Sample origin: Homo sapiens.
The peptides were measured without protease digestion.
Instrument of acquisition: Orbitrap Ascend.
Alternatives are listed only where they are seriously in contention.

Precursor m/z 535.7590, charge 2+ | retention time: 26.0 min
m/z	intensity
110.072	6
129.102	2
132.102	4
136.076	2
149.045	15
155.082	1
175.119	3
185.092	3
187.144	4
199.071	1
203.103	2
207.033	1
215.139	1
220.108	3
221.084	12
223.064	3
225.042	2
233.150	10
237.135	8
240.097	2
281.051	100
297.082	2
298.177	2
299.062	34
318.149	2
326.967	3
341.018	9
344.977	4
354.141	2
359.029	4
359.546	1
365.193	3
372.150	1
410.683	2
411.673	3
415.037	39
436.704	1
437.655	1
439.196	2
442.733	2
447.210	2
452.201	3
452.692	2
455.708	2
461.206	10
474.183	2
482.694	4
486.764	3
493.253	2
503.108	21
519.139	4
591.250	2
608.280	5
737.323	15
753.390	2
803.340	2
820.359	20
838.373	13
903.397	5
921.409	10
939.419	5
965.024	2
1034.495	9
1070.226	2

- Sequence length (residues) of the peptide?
  Length: 9 residues.

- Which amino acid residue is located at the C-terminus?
  Leucine or isoleucine, written L/I.

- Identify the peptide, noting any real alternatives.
  VHQQDETTI (near certain, 99%)

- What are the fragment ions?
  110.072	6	Imm-H
129.102	2	?
132.102	4	y1
136.076	2	?
149.045	15	?
155.082	1	?
175.119	3	?
185.092	3	?
187.144	4	?
199.071	1	?
203.103	2	?
207.033	1	?
215.139	1	y2-18
220.108	3	?
221.084	12	?
223.064	3	?
225.042	2	?
233.150	10	y2
237.135	8	b2
240.097	2	?
281.051	100	?
297.082	2	?
298.177	2	?
299.062	34	?
318.149	2	?
326.967	3	?
341.018	9	?
344.977	4	?
354.141	2	?
359.029	4	?
359.546	1	?
365.193	3	b3
372.150	1	int. QQD
410.683	2	b7-18^2
411.673	3	?
415.037	39	?
436.704	1	?
437.655	1	?
439.196	2	?
442.733	2	?
447.210	2	?
452.201	3	?
452.692	2	?
455.708	2	?
461.206	10	b8-18^2
474.183	2	int. QDET
482.694	4	?
486.764	3	?
493.253	2	b4
503.108	21	?
519.139	4	?
591.250	2	b5-17
608.280	5	b5
737.323	15	b6
753.390	2	?
803.340	2	?
820.359	20	b7-18
838.373	13	b7
903.397	5	?
921.409	10	b8-18
939.419	5	b8
965.024	2	?
1034.495	9	?
1070.226	2	?

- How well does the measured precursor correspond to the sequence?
  We calculate m/z 535.7593, so the error is -0.5 ppm.

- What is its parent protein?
  RB1-inducible coiled-coil protein 1 (RB1CC1, Q8TDY2), residues 286 to 294.

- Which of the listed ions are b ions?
  b2, b3, b4, b5, b6, b7 and b8.

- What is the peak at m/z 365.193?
  The annotation at m/z 365.193 is b3, which stands for the first 3 residues (VHQ), charge 1+.